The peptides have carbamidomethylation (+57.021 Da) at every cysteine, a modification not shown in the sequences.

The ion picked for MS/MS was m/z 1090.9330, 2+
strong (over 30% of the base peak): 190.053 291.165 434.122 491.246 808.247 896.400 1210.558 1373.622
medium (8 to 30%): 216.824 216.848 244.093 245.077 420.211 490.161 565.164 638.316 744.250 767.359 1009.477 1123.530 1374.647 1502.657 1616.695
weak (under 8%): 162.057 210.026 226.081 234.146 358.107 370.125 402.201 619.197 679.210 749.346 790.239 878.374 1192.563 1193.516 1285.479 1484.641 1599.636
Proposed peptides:
1) (ac)-M(ox)EDMNEYSNIEEFAEGSK [firm, 99%]
Elemental formula: C90H133N21O38S2; Matched intensity: 89%; Bonds covered: 15 of 17; Protein: Heterogeneous nuclear ribonucleoprotein D-like (HNRNPDL, O14979); Species: Homo sapiens; Observed mass: 2179.851 Da; Stretches of unproven order: E2-D3, S17-K18
Fragment assignments:
a(1)	162.06
b(1)	190.05
NE-18 internal	226.08
y(2)	234.15
NE internal	244.09
ED internal	245.08
y(3)	291.17
b(3)-64	370.13
y(4)-18	402.20
y(4)	420.21
b(3)	434.12
EDMN internal	490.16
y(5)	491.25
b(4)	565.16
y(6)	638.32
b(5)	679.21
b(6)-64	744.25
y(7)-18	749.35
y(7)	767.36
b(6)-18	790.24
b(6)	808.25
y(8)-18	878.37
y(8)	896.40
y(9)	1009.48
y(10)	1123.53
y(11)-18	1192.56
y(11)-17	1193.52
y(11)	1210.56
b(10)	1285.48
y(12)	1373.62
y(13)-18	1484.64
y(13)	1502.66
y(14)	1616.70

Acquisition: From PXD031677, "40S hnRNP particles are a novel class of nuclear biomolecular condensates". Organism: Homo sapiens. The peptides come from proteins digested with trypsin.